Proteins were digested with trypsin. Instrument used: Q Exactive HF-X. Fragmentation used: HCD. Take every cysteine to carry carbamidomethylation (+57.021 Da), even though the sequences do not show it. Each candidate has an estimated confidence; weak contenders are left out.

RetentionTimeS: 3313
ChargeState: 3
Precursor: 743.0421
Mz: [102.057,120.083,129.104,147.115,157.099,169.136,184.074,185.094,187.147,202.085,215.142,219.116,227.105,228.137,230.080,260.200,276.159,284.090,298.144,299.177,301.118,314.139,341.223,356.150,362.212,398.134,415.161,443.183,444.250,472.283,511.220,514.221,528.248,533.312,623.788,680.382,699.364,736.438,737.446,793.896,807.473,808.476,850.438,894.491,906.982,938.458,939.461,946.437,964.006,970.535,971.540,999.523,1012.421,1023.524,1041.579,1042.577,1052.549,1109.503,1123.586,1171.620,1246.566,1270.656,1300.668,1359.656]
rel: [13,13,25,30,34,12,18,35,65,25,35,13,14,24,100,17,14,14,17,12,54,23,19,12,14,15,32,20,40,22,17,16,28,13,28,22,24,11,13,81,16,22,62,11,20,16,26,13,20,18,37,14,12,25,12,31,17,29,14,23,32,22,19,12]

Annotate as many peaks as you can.
147.12 -> y1 +K | 276.16 -> y2 +E | 444.25 -> y4 +PA | 946.44 -> y8 | 1109.50 -> y9 +Y | 1246.57 -> y10 +H | 623.79 -> y10++ | 1359.66 -> y11 +I | 793.90 -> y14++ +GAV | 850.44 -> y15++ +L | 906.98 -> y16++ +L | 964.01 -> y17++ +N | 999.52 -> y18++ +A | 230.08 -> b2 +ND | 301.12 -> b3 +A | 415.16 -> b4 +N | 528.25 -> b5 +L | 129.10 -> y1-H2O | 284.09 -> b3-NH3 | 398.13 -> b4-NH3 | 511.22 -> b5-NH3 | 202.09 -> a2 | 228.14 -> int. NL | 298.14 -> int. PAE | 299.18 -> int. ANL | 341.22 -> int. NLL | 102.06 -> Imm-E

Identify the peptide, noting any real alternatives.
{"NDANLLGAVIHYQEMNPAEK": "99%"}
Probable second peptide in the scan: SPEEAYAYLEALK (2+, m/z 742.38): 185.09 -> b2 | 260.20 -> y2 | 314.14 -> b3 | 443.18 -> b4 | 514.22 -> b5 | 736.44 -> y6 | 807.47 -> y7 | 970.54 -> y8 | 1041.58 -> y9